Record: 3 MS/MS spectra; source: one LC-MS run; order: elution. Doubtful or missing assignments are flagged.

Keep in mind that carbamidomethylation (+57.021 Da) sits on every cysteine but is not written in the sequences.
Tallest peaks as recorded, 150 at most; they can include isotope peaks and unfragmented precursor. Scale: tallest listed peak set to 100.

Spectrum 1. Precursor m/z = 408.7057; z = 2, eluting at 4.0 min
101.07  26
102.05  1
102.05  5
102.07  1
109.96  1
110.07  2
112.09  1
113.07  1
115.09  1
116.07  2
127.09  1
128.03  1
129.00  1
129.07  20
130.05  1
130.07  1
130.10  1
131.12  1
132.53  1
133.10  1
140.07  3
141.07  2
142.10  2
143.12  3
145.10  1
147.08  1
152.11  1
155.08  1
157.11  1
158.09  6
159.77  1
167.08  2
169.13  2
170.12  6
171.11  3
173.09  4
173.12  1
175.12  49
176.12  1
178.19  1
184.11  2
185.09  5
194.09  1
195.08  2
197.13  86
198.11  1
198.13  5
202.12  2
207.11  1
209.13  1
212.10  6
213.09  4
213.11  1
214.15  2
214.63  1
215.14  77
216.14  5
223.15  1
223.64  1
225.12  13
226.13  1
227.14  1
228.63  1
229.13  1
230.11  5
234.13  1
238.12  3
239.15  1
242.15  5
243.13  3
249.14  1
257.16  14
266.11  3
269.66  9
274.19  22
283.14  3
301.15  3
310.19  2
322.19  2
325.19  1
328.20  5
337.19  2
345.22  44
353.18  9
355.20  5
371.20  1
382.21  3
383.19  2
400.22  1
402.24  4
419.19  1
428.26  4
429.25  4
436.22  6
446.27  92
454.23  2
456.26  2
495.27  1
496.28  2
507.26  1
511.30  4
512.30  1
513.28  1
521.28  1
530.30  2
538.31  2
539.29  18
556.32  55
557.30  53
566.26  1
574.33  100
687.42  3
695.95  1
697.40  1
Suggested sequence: unidentified
Precursor neutral mass: 815.397 Da

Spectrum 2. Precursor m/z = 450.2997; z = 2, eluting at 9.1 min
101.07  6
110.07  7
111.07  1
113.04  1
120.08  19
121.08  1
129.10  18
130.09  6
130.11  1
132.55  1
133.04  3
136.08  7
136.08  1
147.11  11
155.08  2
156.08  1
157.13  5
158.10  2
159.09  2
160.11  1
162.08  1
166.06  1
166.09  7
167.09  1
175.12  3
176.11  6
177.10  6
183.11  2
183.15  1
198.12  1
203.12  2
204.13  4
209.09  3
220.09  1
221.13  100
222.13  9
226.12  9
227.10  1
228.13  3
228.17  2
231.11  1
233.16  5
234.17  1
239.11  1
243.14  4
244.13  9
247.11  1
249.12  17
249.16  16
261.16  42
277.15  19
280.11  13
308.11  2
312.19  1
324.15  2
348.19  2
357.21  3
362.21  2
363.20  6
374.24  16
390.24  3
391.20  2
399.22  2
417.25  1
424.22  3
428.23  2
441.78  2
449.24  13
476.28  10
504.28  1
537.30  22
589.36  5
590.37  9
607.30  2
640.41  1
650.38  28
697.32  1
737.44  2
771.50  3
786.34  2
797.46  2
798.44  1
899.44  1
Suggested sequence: KDLLGIIK
ID confidence: 70%
Lower-ranked matches: something else, probability 30%
Precursor neutral mass: 898.585 Da
Ion assignments: 129.10 [y1-H2O]; 147.11 [y1]; 244.13 [b2]; 226.12 [b2-H2O]; 130.09 [y1-NH3]; 357.21 [b3]; 771.50 [y7]; 441.78 [precursor-NH3++]; 227.10 [b2-NH3]; 312.19 [b6-NH3++]; 130.11 [y1-H2O iso1]

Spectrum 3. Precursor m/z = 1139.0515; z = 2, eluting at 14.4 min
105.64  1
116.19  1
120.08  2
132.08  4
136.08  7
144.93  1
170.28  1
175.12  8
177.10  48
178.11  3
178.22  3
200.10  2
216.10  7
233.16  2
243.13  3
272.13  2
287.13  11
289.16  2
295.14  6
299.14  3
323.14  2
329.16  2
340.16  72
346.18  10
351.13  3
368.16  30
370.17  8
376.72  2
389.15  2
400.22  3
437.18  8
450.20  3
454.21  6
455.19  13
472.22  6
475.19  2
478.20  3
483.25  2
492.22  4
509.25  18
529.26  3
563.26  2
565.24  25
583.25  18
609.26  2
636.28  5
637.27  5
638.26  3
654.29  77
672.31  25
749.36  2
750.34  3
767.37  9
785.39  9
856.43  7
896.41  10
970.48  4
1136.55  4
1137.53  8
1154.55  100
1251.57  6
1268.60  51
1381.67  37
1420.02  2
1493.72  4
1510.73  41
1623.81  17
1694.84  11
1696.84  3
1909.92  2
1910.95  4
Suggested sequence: no reliable match
Precursor neutral mass: 2276.088 Da

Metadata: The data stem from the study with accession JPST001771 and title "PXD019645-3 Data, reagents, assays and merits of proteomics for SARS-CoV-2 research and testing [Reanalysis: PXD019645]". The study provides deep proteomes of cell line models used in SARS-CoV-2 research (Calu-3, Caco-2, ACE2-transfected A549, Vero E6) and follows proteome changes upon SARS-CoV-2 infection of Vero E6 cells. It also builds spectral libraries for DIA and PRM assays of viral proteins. The sample: material: cells. The protein sample was treated with trypsin for digestion. The data come from Orbitrap Fusion Lumos.